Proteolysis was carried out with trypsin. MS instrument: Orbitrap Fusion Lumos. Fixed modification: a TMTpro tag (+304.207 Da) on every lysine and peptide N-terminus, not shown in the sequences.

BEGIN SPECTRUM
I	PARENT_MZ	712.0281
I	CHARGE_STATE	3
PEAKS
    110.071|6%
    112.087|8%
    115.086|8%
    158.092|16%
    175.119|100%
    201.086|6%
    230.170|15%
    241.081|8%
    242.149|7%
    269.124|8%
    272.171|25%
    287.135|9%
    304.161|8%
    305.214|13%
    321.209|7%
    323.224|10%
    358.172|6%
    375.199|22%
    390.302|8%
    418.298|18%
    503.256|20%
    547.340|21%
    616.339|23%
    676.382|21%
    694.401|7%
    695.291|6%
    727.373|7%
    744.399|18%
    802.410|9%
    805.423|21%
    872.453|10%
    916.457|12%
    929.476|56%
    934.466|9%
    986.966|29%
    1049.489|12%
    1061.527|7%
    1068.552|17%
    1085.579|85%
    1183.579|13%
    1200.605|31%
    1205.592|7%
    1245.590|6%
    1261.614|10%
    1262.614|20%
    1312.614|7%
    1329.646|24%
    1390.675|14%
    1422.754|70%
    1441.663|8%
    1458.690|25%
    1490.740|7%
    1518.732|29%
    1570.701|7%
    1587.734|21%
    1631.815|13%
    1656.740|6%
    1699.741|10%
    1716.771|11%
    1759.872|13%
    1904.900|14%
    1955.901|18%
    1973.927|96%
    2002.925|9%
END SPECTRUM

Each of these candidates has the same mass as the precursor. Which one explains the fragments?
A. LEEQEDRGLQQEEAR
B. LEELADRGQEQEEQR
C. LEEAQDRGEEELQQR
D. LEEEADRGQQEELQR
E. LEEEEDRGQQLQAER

Best fit: E

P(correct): 99%
Interpreted peaks: 175.119: y1+; 1085.579: y9+; 929.476: y8+; 1200.605: y10+; 1518.732: b10+; 1458.690: y12+; 1329.646: y11+; 616.339: y5+; 375.199: y3+; 1587.734: y13+; 805.423: b4+; 676.382: b3+; 547.340: b2+; 1262.614: b8+; 503.256: y4+; 744.399: y6+; 418.298: b1+; 1068.552: y9-NH3+; 158.092: y1-NH3+; 1390.675: b9+; 305.214: whole tag; 1183.579: y10-NH3+; 1631.815: b11+; 1759.872: b12+; 916.457: b5-H2O+; 1049.489: b6+; 1716.771: y14+; 872.453: y7+; 1699.741: y14-NH3+; 934.466: b5+; 287.135: y2-NH3+; 390.302: a1+; 1441.663: y12-NH3+; 112.087: Imm-R-NH3; 304.161: y2+; 1570.701: y13-NH3+; 1312.614: y11-NH3+; 242.149: QL internal; 1205.592: b7+; 1490.740: a10+; 727.373: y6-NH3+; 358.172: y3-NH3+; 201.086: AE internal; 1245.590: b8-NH3+